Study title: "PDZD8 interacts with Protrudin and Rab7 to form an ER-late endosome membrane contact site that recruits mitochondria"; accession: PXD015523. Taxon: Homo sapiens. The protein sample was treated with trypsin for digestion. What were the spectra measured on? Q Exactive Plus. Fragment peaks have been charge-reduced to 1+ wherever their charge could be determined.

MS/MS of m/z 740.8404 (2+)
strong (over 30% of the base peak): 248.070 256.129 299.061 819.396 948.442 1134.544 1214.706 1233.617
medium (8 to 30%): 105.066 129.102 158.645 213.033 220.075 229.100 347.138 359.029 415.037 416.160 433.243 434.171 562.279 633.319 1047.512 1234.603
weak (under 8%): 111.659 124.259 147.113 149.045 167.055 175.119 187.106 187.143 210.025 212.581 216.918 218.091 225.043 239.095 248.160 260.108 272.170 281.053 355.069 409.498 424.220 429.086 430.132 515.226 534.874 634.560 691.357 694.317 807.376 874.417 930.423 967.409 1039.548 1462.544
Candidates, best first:
1. SC(+57.02)VSVEWAEGGATK, 0.99
Mods: carbamidomethylation on C2
Calculated mass: 1479.6664 Da
Mass error: -0.1 ppm
Explained intensity: 60%
Backbone bonds with an ion: 10 of 13
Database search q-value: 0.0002
Residues the ladder does not order: S1-C2, G10-A12
Interpreted peaks:
129.102 y1-H2O
147.113 y1
187.106 internal-VS
220.075 a2
248.070 b2
248.160 y2
260.108 internal-C(+57.02)V
347.138 b3
416.160 b4-H2O
433.243 y5
434.171 b4
515.226 b5-H2O
562.279 y6
633.319 y7
819.396 y8
930.423 y9-H2O
948.442 y9
1047.512 y10
1134.544 y11
1233.617 y12